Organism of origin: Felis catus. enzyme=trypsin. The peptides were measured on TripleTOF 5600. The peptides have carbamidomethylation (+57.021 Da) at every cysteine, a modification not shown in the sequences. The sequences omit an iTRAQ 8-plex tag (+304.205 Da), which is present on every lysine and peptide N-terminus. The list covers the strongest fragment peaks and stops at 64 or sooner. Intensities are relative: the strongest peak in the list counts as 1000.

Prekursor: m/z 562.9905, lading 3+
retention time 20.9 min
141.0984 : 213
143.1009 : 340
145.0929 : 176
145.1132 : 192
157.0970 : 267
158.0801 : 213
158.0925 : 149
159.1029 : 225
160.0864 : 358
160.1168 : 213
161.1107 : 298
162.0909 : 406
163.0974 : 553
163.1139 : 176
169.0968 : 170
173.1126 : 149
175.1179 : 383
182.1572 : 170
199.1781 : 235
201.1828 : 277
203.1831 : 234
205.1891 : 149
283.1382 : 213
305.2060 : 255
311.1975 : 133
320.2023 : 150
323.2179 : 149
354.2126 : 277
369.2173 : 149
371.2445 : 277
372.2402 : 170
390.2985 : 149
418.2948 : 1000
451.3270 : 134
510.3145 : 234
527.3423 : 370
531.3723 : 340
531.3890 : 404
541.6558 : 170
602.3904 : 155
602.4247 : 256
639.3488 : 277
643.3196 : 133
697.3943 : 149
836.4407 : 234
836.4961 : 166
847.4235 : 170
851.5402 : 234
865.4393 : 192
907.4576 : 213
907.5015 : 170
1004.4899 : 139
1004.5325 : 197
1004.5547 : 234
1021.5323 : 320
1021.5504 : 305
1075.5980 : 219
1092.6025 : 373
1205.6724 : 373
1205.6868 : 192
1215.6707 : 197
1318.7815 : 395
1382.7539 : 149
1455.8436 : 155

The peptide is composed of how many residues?
The peptide has 12 residues.

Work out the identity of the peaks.
175.1179  y1
371.2445  y3
527.3423  y4
418.2948  b1
531.3890  b2
602.4247  b3
158.0925  y1-17
354.2126  y3-17
510.3145  y4-17
639.3488  y5-17
1092.6025  y10-64
1205.6868  y11-64
390.2985  a1

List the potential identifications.
IIAPANM(ox)ERPVR (98%)

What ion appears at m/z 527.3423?
m/z 527.3423 represents y4, namely the last 4 residues (RPVR), charge 1+.

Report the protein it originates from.
Abl interactor 1 (ABI1, A0ABI7YS12), residues 124 to 135.

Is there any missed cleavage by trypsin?
No missed sites.